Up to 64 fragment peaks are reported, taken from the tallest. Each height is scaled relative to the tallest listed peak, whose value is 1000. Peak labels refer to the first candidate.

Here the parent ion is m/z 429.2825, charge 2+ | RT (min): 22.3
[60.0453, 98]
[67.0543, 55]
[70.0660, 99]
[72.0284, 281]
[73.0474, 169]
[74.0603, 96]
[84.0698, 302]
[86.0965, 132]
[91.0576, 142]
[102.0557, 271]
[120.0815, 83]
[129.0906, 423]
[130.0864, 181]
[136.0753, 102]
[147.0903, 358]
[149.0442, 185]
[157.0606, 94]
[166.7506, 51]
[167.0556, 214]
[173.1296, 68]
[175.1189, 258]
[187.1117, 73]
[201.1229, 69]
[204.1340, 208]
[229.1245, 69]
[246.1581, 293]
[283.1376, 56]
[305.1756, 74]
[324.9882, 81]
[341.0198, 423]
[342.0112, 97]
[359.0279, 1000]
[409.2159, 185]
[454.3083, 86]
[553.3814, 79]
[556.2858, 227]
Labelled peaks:
imm T: 74.0603
imm L/I: 86.0965
y1-NH3: 130.0864
y2: 204.1340
b4: 454.3083
b5: 553.3814
ID: RILAVTGK (90%)
Modifications: none
Molecular formula: C38H72N12O10
Calculated monoisotopic mass: 856.5494 Da
Mass error: +1.2 ppm
Bond coverage: 3 of 7
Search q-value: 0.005
Protein: Alanine--tRNA ligase (alaS, Q04JW5)
Order not shown by the fragments: R1-A4, G7-K8

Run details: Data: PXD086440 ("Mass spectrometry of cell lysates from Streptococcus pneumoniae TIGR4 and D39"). Organisms in this study: Streptococcus pneumoniae TIGR4 and Streptococcus pneumoniae D39. Conditions of this sample: strain: D39; genotype: wild type; material: cell lysate; extract: size-exclusion fractions 4-5, >10 kDa, SDS-PAGE band. The proteins were cleaved with trypsin. The instrument used was Q Exactive HF.